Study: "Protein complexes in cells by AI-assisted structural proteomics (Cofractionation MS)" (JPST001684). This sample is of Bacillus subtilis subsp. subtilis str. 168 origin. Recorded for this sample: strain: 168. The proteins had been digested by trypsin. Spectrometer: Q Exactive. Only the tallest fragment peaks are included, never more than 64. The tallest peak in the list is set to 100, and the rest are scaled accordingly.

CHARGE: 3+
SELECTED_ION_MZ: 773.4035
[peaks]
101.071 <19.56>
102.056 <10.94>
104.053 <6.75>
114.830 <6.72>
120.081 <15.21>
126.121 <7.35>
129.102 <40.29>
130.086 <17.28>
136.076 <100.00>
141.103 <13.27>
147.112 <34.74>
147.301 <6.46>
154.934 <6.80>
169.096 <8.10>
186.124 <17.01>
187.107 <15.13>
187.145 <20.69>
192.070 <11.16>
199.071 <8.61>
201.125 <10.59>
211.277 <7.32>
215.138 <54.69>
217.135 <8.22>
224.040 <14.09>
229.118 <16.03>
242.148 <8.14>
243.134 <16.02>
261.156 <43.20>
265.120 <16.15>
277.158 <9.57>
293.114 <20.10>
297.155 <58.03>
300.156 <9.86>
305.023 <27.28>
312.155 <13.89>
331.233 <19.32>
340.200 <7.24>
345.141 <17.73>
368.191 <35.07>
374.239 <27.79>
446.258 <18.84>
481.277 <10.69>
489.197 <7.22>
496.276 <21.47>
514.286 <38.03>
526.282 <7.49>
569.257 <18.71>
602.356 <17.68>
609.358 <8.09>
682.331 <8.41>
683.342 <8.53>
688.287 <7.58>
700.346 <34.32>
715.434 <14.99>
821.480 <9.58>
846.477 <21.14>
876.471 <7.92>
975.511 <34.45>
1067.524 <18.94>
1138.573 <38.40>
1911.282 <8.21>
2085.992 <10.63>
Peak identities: 101.071 [Imm-Q], 102.056 [a1], 104.053 [Imm-M], 129.102 [y1-H2O], 130.086 [y1-NH3], 136.076 [Imm-Y], 141.103 [internal-PA-CO], 147.112 [y1], 169.096 [internal-PA], 201.125 [internal-LS], 215.138 [a2], 229.118 [internal-ID], 242.148 [internal-QI], 243.134 [b2], 261.156 [y2], 265.120 [internal-YE-CO], 293.114 [internal-YE], 297.155 [internal-PAQ], 312.155 [b3-H2O], 345.141 [internal-SEQ], 368.191 [internal-PAQA], 374.239 [y3], 481.277 [internal-PAQAL], 489.197 [internal-EMID], 569.257 [b5-H2O], 602.356 [y5], 682.331 [b6-H2O], 700.346 [b6], 715.434 [y6], 846.477 [y7], 975.511 [y8], 1067.524 [b10], 1138.573 [y9]
Suggested sequence: ELSEQIPAQALYEMIDILNK
Est. probability: 0.99
Backbone bonds with an ion: 11 of 19
Protein: DNA polymerase III subunit tau (dnaX, P09122)
Location: 316-335
Species: Bacillus subtilis
Observed mass: 2317.189 Da
Residues whose order the peaks leave open: E1-L2, S3-I6, P7-A10, D16-I17